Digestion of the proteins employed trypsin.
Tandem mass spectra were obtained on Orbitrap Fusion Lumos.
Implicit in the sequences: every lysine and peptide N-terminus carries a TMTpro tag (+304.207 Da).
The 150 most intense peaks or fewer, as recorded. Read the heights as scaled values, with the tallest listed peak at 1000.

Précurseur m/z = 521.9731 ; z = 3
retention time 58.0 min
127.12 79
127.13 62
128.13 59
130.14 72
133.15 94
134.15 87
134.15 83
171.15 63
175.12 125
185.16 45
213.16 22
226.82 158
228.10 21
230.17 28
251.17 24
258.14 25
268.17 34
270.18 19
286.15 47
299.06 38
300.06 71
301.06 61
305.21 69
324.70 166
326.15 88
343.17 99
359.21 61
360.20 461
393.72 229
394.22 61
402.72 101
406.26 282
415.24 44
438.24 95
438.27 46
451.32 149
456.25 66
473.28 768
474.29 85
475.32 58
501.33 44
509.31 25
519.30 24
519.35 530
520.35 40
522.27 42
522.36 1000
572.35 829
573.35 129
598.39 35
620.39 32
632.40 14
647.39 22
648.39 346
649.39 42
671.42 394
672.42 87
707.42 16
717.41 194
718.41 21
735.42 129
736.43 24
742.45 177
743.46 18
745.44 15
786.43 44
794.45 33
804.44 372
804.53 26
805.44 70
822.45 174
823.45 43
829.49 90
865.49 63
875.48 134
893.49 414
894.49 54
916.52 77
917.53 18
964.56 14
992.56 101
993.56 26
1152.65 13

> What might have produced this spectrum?
TLESSAVVIGQR
Estimated probability: 99%

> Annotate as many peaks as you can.
572.35 y5+, 473.28 y4+, 519.35 b2+, 360.20 y3+, 893.49 b6+, 671.42 y6+, 804.44 b5-H2O+, 648.39 b3+, 406.26 b1+, 717.41 b4-H2O+, 742.45 y7+, 822.45 b5+, 875.48 b6-H2O+, 573.35 y5+ isotope, 735.42 b4+, 175.12 y1+, 992.56 b7+, 343.17 y3-NH3+, 133.15 tag reporter, 829.49 y8+, 672.42 y6+ isotope, 134.15 tag reporter, 474.29 y4+ isotope, 134.15 tag reporter, 127.12 tag reporter, 916.52 y9+, 130.14 tag reporter, 805.44 b5-H2O+ isotope, 305.21 intact tag, 456.25 y4-NH3+, 865.49 a6+, 127.13 tag reporter, 128.13 tag reporter, 894.49 b6+ isotope, 286.15 y2-NH3+, 185.16 internal-VI-CO, 501.33 b2-H2O+, 823.45 b5+ isotope, 649.39 b3+ isotope, 520.35 b2+ isotope, 794.45 a5+, 620.39 a3+, 993.56 b7+ isotope, 258.14 internal-SAV, 736.43 b4+ isotope, 213.16 internal-VI, 718.41 b4-H2O+ isotope, 270.18 internal-AVV, 917.53 y9+ isotope, 743.46 y7+ isotope, 707.42 a4+, 964.56 a7+

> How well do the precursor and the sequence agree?
The error is +1.4 ppm, given a calculated m/z of 521.9724.